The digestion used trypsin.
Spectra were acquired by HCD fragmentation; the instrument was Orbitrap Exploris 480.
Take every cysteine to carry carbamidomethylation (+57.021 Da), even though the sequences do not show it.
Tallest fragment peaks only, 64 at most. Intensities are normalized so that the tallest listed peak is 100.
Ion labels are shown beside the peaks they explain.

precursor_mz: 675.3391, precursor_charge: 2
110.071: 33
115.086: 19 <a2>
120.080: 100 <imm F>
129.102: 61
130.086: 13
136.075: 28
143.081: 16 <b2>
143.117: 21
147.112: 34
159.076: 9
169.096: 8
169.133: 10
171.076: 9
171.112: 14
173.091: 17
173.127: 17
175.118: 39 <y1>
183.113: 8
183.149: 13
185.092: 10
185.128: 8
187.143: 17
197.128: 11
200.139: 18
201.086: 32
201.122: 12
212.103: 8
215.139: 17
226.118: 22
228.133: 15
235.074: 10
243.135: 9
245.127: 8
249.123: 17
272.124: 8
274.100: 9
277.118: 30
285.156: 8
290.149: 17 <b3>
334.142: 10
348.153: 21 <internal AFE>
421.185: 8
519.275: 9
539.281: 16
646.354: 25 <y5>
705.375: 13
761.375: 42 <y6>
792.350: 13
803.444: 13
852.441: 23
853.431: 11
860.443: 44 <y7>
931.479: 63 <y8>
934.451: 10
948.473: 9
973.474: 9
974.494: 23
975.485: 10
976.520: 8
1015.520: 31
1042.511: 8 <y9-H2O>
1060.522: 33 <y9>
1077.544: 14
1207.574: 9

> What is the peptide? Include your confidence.
AAFEAVDQETIR
ID confidence: 99%